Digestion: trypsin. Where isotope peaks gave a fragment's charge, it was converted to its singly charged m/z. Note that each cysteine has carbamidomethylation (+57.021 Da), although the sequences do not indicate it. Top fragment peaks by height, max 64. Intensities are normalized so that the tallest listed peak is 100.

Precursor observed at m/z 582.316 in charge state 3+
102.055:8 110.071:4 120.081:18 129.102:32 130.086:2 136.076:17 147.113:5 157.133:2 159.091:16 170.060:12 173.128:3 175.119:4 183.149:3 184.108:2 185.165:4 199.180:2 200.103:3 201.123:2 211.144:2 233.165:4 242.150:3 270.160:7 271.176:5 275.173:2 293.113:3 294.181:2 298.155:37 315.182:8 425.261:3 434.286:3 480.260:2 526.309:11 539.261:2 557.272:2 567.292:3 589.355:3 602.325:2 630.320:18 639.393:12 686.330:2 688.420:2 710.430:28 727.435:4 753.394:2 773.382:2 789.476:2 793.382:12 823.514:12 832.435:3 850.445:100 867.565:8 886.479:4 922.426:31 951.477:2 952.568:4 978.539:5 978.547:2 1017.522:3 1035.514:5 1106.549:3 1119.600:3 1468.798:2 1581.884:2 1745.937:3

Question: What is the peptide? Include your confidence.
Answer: RLSDSAYEIALTHIR - 99%

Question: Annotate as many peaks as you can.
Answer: 102.06 -> E immonium, 110.07 -> H immonium, 136.08 -> Y immonium, 175.12 -> y1, 271.18 -> y2-NH3, 425.26 -> y3, 526.31 -> y4, 602.33 -> a6, 630.32 -> b6, 639.39 -> y5, 710.43 -> y6, 793.38 -> b7, 823.51 -> y7, 922.43 -> b8, 1035.51 -> b9, 1106.55 -> b10